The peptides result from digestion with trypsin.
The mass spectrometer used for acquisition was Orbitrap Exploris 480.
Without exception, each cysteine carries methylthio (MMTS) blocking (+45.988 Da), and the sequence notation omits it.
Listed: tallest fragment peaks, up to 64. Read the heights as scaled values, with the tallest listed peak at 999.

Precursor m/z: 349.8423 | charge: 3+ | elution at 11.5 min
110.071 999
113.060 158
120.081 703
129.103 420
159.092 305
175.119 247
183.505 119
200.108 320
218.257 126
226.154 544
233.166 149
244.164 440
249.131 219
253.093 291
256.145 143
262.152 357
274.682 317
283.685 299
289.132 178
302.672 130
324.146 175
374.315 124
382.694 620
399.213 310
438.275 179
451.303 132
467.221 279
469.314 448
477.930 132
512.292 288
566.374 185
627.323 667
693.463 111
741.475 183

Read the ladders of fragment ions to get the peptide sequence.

For the precursor at m/z 349.8423 in charge state 3+, the neutral mass is 1046.505 Da.

y series, reading in from the C-terminus, initial value water plus a proton (19.018):
y1 175.119: +156.101 = R
y2 262.152: +87.033 = S
y3 399.213: +137.061 = H
y4 512.292: +113.079 = L/I
y5 627.323: +115.031 = D
From the end of the y ladder to the whole peptide (MH+): 420.19 = a gap of unknown composition

From these steps alone: [420.19 Da]DLHSR. L stands for leucine or isoleucine, which have the same mass.

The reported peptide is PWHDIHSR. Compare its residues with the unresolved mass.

420.19: PWH, 420.191 by calculation
Total: 1046.505 Da calculated, 1046.505 Da from the precursor.

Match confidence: 99%
Fragment matches:
110.071  imm H
159.092  imm W
175.119  y1
200.108  y3^2
253.093  internal HD
256.145  a2
262.152  y2
324.146  internal WH
382.694  y6^2
399.213  y3
467.221  y7-17^2
512.292  y4
627.323  y5